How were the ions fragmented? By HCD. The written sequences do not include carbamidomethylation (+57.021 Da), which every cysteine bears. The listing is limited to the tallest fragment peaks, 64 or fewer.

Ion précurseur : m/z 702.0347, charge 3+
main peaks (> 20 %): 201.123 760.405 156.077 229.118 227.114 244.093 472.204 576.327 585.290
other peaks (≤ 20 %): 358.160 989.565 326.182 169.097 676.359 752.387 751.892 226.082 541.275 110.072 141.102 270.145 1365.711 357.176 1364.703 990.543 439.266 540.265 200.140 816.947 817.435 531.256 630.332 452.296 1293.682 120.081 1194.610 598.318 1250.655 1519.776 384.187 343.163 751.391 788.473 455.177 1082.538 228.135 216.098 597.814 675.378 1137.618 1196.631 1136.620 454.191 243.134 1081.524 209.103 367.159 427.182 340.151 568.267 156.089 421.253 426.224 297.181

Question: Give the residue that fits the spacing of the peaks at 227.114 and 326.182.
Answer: The distance between the peaks is 99.068, which fits the residue mass of valine (V), 99.068.

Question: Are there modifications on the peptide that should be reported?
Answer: No reportable modification.

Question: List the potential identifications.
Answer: DLENLPATNFSNLVHLVAH
Confidence in the match: high
Lower-ranked matches: nothing close

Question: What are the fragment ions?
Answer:
y1	156.077
y2	227.114
y3	326.182
y4	439.266
y5	576.327
y7	788.473
y10	1136.620
y11	1250.655
y12^2	676.359
y14^2	760.405
y15^2	816.947
b2	229.118
b3	358.160
b4	472.204
b5	585.290
y2-H2O	209.103
y4-H2O	421.253
y14-H2O^2	751.391
y14-NH3^2	751.892
b3-H2O	340.151
b4-H2O	454.191
b4-NH3	455.177
b5-NH3	568.267
a2	201.123
int PA-CO	141.102
int PA	169.097
int NL-CO	200.140
int TN	216.098
int EN-H2O	226.082
int NL	228.135
int LE	243.134
int EN	244.093
int PAT	270.145
int LEN	357.176
int PATN	384.187
int PATNF	531.256
immonium H	110.072
immonium F	120.081
y14-NH3^2+i	752.387
y10+i	1137.618